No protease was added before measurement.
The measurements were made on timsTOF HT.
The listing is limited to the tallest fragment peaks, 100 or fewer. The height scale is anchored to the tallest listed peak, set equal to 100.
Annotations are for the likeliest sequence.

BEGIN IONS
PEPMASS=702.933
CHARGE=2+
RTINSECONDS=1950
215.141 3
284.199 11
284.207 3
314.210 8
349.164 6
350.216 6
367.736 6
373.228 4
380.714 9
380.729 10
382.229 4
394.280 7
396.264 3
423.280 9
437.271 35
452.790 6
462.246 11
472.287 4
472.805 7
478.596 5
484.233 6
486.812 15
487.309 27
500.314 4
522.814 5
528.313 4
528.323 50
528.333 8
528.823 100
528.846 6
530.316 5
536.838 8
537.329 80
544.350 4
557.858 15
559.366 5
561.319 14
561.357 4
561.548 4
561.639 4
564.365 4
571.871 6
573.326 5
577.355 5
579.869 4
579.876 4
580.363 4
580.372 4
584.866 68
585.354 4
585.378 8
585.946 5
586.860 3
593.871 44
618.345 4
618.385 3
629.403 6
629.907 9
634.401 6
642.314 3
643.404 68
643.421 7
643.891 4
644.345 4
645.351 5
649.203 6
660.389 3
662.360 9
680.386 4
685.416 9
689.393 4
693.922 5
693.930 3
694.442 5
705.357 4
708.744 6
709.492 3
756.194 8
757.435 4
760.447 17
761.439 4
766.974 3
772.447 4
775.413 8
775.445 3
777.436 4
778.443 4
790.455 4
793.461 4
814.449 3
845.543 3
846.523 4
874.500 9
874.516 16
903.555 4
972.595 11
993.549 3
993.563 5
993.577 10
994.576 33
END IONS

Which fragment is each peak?
- b11-NH3++, 528.823
- b11++, 537.329
- b12-H2O++, 584.866
- b13++, 643.404
- b11-H2O++, 528.323
- b12++, 593.871
- b9++, 437.271
- b8, 760.447
- b10++, 486.812
- int. PGGHLV, 561.319
- b10, 972.595
- b3, 284.199
- int. PGGHL, 462.246
- b8++, 380.729
- y10, 993.577
- y3-H2O, 314.210
- b4-H2O, 394.280
- int. PGGH, 349.164
- b13-H2O++, 634.401
- b12-NH3++, 585.354
- int. TL, 215.141
- parent-H2O++, 693.930
- int. LKPG, 396.264

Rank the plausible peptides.
GLLKPGGHLVTLVT
Probability correct: 99%
Close rivals: nothing close

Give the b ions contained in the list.
b3, b8, b9, b10, b11, b12 and b13.

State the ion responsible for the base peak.
The peak at m/z 528.823 is assigned to b11-NH3++, which represents the first 11 residues (GLLKPGGHLVT), charge 2+ after loss of ammonia.

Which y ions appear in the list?
y10.